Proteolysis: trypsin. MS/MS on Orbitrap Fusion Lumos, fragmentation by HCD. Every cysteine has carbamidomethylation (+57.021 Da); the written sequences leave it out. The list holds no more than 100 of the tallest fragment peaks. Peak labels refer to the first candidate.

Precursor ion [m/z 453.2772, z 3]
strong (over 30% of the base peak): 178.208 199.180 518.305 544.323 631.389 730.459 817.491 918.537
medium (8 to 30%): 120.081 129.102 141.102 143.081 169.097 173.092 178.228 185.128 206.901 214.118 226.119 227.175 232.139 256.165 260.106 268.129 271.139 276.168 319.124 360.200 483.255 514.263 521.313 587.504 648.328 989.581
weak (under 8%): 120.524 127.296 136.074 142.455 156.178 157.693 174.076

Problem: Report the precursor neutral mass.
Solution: The m/z less the proton mass (1.00728), all multiplied by 3, is 1356.810 Da.

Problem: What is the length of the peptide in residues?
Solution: Length: 12 residues.

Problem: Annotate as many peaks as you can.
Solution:
  276.168 y2 +TR
  518.305 y3 +K[+114.0429]
  631.389 y4 +L
  730.459 y5 +V
  817.491 y6 +S
  918.537 y7 +T
  989.581 y8 +A
  227.175 b2 +LI
  199.180 a2
  143.081 int AA
  173.092 int AT
  185.128 int IA
  214.118 int AAA
  256.165 int IAA

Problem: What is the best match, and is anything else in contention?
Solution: LIAAATSVLK[+114.0429]TR (prob. 99%)